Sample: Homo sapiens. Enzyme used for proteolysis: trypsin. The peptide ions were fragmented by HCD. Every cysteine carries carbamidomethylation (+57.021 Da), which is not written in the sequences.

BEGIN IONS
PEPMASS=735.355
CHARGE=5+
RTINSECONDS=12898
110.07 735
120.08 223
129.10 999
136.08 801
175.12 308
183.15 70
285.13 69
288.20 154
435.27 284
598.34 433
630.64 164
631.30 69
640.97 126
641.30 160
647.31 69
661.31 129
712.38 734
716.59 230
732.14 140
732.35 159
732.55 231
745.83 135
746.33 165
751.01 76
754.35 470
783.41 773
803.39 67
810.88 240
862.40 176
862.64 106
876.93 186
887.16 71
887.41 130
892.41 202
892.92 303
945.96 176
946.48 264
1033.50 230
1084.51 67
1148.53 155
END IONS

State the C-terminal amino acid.
Arginine, i.e. R.

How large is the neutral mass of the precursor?
It is 3671.739 Da, since (m/z − 1.00728) × 5 gives that value.

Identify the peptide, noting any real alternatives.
{"KVEQCRDEYLADLYHFVTKEDSYANYFIR": "very high, 99%"}

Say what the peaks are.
{"imm. Y": 136.08, "y6": 783.41, "imm. H": 110.07, "y5": 712.38, "b12^2": 754.35, "y4": 598.34, "y1": 175.12, "b14^2 13C": 892.92, "y3": 435.27, "y7": 946.48, "b13^2": 810.88, "y8": 1033.50, "imm. F": 120.08, "b14^2": 892.41, "y14^2": 876.93, "b12-NH3^2 13C": 746.33, "y15^3": 630.64, "y9": 1148.53, "y2": 288.20, "b12-NH3^2": 745.83, "b10^2": 661.31, "b15^3": 640.97, "HF internal": 285.13, "y13^2": 803.39}

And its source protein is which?
Bargin (BARGIN, Q6ZT62), residues 209 to 237 (shared; other genes: 1).

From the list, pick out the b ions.
b10, b12, b13, b14 and b15.